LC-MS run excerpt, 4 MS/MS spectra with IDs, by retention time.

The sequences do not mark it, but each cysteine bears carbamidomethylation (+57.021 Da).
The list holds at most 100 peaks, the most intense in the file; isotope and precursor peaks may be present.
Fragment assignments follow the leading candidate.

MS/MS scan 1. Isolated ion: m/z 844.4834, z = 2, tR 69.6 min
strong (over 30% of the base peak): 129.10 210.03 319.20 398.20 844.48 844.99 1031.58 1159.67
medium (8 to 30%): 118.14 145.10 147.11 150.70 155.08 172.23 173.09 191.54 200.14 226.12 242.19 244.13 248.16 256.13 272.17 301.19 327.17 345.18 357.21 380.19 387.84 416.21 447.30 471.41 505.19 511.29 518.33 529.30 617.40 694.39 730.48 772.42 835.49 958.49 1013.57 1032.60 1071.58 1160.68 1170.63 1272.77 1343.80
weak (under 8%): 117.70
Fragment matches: 147.11 y(1), 248.16 y(2), 319.20 y(3), 447.30 y(4), 518.33 y(5), 617.40 y(6), 730.48 y(7), 1031.58 y(10), 1159.67 y(11), 1272.77 y(12), 1343.80 y(13), 173.09 b(2), 244.13 b(3), 345.18 b(4), 416.21 b(5), 529.30 b(6), 772.42 b(8), 958.49 b(10), 1071.58 b(11), 1170.63 b(12), 129.10 y(1)-H2O, 301.19 y(3)-H2O, 1013.57 y(10)-H2O, 155.08 b(2)-H2O, 226.12 b(3)-H2O, 327.17 b(4)-H2O, 398.20 b(5)-H2O, 511.29 b(6)-H2O, 145.10 a(2), 835.49 parent-H2O²⁺, 200.14 int(AK), 242.19 int(LK), 357.21 int(LKD), 1160.68 y(11) M+1
Peptide: ATATALKDADIVAKATK
Estimated probability: 0.99
PTMs: none

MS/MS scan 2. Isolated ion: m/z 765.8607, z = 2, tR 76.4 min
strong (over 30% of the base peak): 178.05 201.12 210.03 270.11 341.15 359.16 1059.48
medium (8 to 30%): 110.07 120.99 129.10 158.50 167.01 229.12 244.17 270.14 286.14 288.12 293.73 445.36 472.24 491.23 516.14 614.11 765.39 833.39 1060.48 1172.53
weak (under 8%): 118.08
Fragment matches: 244.17 y(2), 491.23 y(4), 833.39 y(8), 1059.48 y(10), 288.12 b(3), 359.16 b(4), 472.24 b(5), 129.10 y(1)-H2O, 270.11 b(3)-H2O, 341.15 b(4)-H2O, 1060.48 y(10) M+1
Peptide: DATALPEAAAECSPK
Estimated probability: 0.90
PTMs: only the fixed ones

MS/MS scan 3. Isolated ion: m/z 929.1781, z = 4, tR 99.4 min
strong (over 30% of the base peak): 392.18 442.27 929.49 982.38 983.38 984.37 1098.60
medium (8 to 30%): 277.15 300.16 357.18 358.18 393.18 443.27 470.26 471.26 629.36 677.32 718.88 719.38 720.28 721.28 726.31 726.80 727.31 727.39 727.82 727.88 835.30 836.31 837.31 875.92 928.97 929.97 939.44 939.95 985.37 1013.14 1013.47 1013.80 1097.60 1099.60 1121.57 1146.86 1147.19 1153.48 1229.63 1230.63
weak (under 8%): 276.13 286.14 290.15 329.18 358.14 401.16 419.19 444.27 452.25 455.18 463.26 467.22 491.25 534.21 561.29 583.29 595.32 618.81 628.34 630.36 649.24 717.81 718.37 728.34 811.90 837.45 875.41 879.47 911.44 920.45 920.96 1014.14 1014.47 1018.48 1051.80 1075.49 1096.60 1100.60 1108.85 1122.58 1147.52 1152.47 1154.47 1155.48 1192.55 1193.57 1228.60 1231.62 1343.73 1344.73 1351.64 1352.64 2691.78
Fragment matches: 467.22 y(3), 595.32 y(4), 837.45 y(6), 1121.57 y(8), 561.29 y(8)²⁺, 618.81 y(9)²⁺, 1351.64 y(10), 875.41 y(15)²⁺, 939.44 y(17)²⁺, 1018.48 y(19)²⁺, 1192.55 y(23)²⁺, 1013.14 y(29)³⁺, 277.15 b(2), 392.18 b(3), 491.25 b(4), 677.32 b(6), 463.26 a(4), 286.14 int(DVA), 329.18 int(EKA), 358.14 int(NNE), 583.29 int(PNNEK), 393.18 b(3) M+1, 939.95 y(17)²⁺ M+1, 1013.47 y(29)³⁺ M+1, 1013.80 y(29)³⁺ M+2, 1014.14 y(29)³⁺ M+3, 1122.58 y(8) M+1, 1352.64 y(10) M+1
Peptide: YIDVADPNNEKASSSSSAGAGANGVDDHFLEKYER
Estimated probability: 0.90
PTMs: none

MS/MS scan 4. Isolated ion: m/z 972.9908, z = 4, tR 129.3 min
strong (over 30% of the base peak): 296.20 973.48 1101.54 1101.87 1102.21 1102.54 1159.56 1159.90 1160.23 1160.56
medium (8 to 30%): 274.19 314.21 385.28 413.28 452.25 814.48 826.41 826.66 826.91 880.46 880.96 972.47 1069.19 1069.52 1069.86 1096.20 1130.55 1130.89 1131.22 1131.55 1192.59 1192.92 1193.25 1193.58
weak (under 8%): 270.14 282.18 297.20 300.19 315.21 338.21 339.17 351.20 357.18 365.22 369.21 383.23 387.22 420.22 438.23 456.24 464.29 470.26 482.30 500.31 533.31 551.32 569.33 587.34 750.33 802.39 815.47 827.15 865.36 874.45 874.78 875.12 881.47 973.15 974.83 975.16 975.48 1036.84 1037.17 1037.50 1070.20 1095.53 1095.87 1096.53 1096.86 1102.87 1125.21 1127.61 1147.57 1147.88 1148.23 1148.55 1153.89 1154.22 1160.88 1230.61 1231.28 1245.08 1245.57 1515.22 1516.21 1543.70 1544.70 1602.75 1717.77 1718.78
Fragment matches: 274.19 y(2), 814.48 y(7), 1127.61 y(10), 880.46 y(15)²⁺, 874.45 y(22)³⁺, 974.83 y(25)³⁺, 1036.84 y(27)³⁺, 1069.19 y(28)³⁺, 1101.54 y(29)³⁺, 1130.55 y(30)³⁺, 1159.56 y(31)³⁺, 1192.59 y(32)³⁺, 314.21 b(3), 413.28 b(4), 500.31 b(5), 587.34 b(6), 296.20 b(3)-H2O, 482.30 b(5)-H2O, 569.33 b(6)-H2O, 385.28 a(4), 282.18 int(SIV-H2O), 300.19 int(SIV), 339.17 int(SPPG), 387.22 int(SIVS), 297.20 b(3)-H2O M+1, 315.21 b(3) M+1, 874.78 y(22)³⁺ M+1, 875.12 y(22)³⁺ M+2, 880.96 y(15)²⁺ M+1, 975.16 y(25)³⁺ M+1, 1037.17 y(27)³⁺ M+1, 1037.50 y(27)³⁺ M+2, 1069.52 y(28)³⁺ M+1, 1069.86 y(28)³⁺ M+2, 1070.20 y(28)³⁺ M+3, 1101.87 y(29)³⁺ M+1, 1102.21 y(29)³⁺ M+2, 1102.54 y(29)³⁺ M+3, 1130.89 y(30)³⁺ M+1, 1131.22 y(30)³⁺ M+2, 1131.55 y(30)³⁺ M+3, 1159.90 y(31)³⁺ M+1, 1160.23 y(31)³⁺ M+2, 1160.56 y(31)³⁺ M+3, 1192.92 y(32)³⁺ M+1, 1193.25 y(32)³⁺ M+2, 1193.58 y(32)³⁺ M+3
Peptide: LSIVSSPPGEGEDTNRIVYDAYNQRPTDNALLEVR
Estimated probability: 0.99
PTMs: none

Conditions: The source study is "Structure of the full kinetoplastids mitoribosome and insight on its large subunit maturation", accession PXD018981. The study's record names Leishmania tarentolae and Trypanosoma cruzi cruzi. The protease used was trypsin. Acquisition: HCD on Q Exactive.